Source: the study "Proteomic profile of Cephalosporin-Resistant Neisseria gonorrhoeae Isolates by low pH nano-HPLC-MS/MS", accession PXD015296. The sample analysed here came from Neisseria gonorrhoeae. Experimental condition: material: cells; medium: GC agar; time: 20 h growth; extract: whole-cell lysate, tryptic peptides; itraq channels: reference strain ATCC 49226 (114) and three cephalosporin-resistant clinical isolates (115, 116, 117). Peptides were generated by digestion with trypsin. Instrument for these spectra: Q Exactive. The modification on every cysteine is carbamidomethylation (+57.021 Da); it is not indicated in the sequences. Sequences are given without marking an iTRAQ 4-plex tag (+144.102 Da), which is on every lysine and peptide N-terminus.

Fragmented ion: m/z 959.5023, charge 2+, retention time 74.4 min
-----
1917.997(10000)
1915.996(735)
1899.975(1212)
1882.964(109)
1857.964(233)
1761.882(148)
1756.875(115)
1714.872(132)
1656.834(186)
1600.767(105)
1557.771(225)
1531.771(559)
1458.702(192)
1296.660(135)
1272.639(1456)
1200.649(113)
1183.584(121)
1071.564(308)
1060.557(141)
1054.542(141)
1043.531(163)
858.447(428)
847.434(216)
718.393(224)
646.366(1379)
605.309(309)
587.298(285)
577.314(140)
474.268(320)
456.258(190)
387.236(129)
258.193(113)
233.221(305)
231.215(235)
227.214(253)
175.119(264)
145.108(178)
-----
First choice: LESMIEGRPDWVVSR (prob. 99%)
Chemical formula: C81[13C]3H136N23[15N]O25S; Calculated mass: 1916.9900 Da; Error: +0.0 ppm; Matched intensity: 81%; Cleavages seen: 10 of 14; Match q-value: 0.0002; Measured neutral mass: 1916.990 Da; Residues whose order the peaks leave open: G7-R8, P9-D10, W11-V12, V13-S14
What each peak is: 145.108: cleaved tag; 175.119: y1; 258.193: b1; 387.236: b2; 456.258: b3-H2O; 474.268: b3; 577.314: a4; 587.298: b4-H2O; 605.309: b4; 646.366: y5; 718.393: b5; 847.434: b6; 858.447: y7; 1043.531: b8-NH3; 1054.542: y9-NH3; 1060.557: b8; 1071.564: y9; 1183.584: y10-NH3; 1272.639: b10; 1296.660: y11-NH3; 1531.771: y13; 1557.771: b12; 1917.997: p